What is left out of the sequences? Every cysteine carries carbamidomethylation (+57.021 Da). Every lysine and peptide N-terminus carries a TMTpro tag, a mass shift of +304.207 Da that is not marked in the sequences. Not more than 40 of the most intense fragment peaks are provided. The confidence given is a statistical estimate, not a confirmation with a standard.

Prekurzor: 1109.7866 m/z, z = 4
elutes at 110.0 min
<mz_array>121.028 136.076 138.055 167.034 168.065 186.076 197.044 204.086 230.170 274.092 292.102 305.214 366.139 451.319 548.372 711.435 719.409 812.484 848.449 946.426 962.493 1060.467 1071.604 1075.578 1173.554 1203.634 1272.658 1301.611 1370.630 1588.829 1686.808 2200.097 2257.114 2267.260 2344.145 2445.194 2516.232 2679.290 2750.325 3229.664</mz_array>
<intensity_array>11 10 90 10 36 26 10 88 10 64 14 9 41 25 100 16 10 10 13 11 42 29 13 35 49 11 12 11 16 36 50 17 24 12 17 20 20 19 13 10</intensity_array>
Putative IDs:
1. TLS(+79.97)MENIQSLNAAYATSGPMYLSDHEGVASTTYPK - 65%
2. T(+79.97)LSMENIQSLNAAYATSGPMYLSDHEGVASTTYPK - 30%
Positional isomers that this scan does not fully resolve.
Fragment ions (top candidate): Y immonium 136.076, tag ion 305.214, y1 451.319, y2 548.372, y3 711.435, b4-H3PO4 719.409, y4 812.484, b5-H3PO4 848.449, b5 946.426, b6-H3PO4 962.493, b6 1060.467, y7 1071.604, b7-H3PO4 1075.578, b7 1173.554, b8-H3PO4 1203.634, b8 1301.611, b9-H2O 1370.630, b12-H3PO4 1588.829, b12 1686.808, y17 2200.097, y18 2257.114, y19 2344.145, y20 2445.194, y21 2516.232, y22 2679.290, y23 2750.325

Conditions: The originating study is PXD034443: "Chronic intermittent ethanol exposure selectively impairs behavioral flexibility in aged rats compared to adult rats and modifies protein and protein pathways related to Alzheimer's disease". Taxon: Rattus norvegicus. Sample conditions: material: hippocampus; time: aged (70 weeks old at start); extract: phosphopeptide enrichment; tmt mix: ethanol gavage and water gavage rats; fraction: 5. Digestion of the proteins employed trypsin. Acquisition was done on Q Exactive HF.